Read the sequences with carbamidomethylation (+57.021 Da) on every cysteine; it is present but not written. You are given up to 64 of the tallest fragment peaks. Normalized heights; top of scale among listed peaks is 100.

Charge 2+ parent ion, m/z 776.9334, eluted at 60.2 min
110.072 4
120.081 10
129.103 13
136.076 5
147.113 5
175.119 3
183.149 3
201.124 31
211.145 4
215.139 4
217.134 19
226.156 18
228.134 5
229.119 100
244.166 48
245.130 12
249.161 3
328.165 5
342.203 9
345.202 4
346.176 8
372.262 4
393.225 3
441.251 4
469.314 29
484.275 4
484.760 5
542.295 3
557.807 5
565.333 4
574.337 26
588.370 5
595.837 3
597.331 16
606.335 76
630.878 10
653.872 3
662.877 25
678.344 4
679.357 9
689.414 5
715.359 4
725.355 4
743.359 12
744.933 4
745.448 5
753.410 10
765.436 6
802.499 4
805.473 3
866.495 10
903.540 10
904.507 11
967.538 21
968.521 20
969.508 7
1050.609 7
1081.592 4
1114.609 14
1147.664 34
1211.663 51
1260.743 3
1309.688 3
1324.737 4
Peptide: VELPFTLM[Oxidation]HPKPK
Confidence in the match: 0.99
Not ruled out: -
Elemental formula: C73H117N17O18S | Calculated monoisotopic mass: 1551.8483 Da | Precursor error: +2.5 ppm | Share of listed intensity explained: 84% | Bond coverage: 10 of 12 | Protein: Beta-arrestin-1 (ARRB1, P49407) | Residues: 345-357 | Organism: Homo sapiens | Order taken from the database: V1-E2, M8-H9
Peak identities: 229.119 [b2], 606.335 [y10^2], 1211.663 [y10], 244.166 [y2], 1147.664 [y10-CH4SO], 201.124 [a2], 469.314 [y4], 574.337 [y10-CH4SO^2], 662.877 [y11^2], 967.538 [y8], 217.134 [internal-PF-CO], 226.156 [y2-H2O], 597.331 [y10-H2O^2], 1114.609 [y9], 129.103 [y1-H2O], 743.359 [internal-PFTLM[Oxidation]H], 245.130 [internal-PF], 903.540 [y8-CH4SO], 753.410 [y6], 630.878 [y11-CH4SO^2], 866.495 [y7], 120.081 [imm F], 342.203 [b3], 346.176 [internal-PFT], 1050.609 [y9-CH4SO], 147.113 [y1], 557.807 [y9^2], 328.165 [internal-PFT-H2O], 689.414 [y6-CH4SO], 110.072 [imm H], 372.262 [y3], 215.139 [internal-TL], 802.499 [y7-CH4SO], 211.145 [internal-LP], 484.275 [y8^2], 744.933 [precursor-CH4SO^2], 1324.737 [y11], 183.149 [internal-LP-CO], 653.872 [y11-H2O^2], 1260.743 [y11-CH4SO]

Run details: The specimen is from Homo sapiens. Fragmentation by HCD.